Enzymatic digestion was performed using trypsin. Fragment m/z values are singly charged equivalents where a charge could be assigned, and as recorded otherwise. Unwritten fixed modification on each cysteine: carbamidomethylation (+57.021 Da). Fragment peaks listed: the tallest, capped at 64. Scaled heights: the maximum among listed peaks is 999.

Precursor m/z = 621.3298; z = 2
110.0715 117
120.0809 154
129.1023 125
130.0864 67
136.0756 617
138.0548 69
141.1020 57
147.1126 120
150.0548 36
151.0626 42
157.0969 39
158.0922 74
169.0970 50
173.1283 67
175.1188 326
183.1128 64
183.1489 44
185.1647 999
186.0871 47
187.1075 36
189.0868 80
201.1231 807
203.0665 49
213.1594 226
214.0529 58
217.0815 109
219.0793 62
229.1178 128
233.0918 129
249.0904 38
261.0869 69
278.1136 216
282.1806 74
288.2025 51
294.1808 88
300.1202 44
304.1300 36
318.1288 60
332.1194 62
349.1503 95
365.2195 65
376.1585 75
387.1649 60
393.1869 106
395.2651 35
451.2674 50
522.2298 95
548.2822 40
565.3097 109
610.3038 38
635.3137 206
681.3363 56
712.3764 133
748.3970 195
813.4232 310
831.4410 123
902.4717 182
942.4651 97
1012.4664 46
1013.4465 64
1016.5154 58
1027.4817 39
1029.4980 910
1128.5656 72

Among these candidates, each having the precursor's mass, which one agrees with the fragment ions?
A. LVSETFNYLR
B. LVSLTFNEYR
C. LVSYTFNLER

Choice A (LVSETFNYLR).

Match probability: 99%
Assigned peaks: a2 = 185.1647, y8 = 1029.4980, imm. Y = 136.0756, y1 = 175.1188, y6 = 813.4232, b2 = 213.1594, internal-NY = 278.1136, imm. F = 120.0809, y5 = 712.3764, internal-SE = 217.0815, y4 = 565.3097, y7 = 942.4651, internal-SE-CO = 189.0868, b3-H2O = 282.1806, y1-NH3 = 158.0922, y9 = 1128.5656, internal-SET = 318.1288, y2 = 288.2025, internal-VS-H2O = 169.0970, y3 = 451.2674, y8-NH3 = 1012.4664, internal-SET-H2O = 300.1202, y4-NH3 = 548.2822, internal-VS = 187.1075